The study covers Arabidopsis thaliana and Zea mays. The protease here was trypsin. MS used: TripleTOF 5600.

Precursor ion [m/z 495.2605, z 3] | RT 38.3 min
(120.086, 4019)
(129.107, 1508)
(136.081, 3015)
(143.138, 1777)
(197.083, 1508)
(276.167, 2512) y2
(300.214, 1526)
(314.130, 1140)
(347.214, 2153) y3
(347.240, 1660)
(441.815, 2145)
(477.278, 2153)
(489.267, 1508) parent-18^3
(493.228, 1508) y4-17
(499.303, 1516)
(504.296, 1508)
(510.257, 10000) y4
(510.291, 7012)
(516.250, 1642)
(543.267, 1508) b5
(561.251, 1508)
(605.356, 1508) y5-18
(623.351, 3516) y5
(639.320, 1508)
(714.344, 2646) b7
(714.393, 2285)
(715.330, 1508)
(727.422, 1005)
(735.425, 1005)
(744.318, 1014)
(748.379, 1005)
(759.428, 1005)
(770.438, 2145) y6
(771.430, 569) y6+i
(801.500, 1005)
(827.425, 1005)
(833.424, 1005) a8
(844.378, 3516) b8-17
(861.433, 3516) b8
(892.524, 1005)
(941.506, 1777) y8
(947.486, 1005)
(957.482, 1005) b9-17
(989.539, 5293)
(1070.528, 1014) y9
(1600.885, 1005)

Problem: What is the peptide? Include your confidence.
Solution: VNSLEGNFIYATR
ID confidence: confident
Could also be: -

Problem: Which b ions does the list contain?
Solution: b5, b7 and b8.

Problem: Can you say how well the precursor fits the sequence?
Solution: m/z calculated: 495.2562. Resulting error: +8.7 ppm.

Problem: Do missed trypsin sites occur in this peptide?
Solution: No missed sites.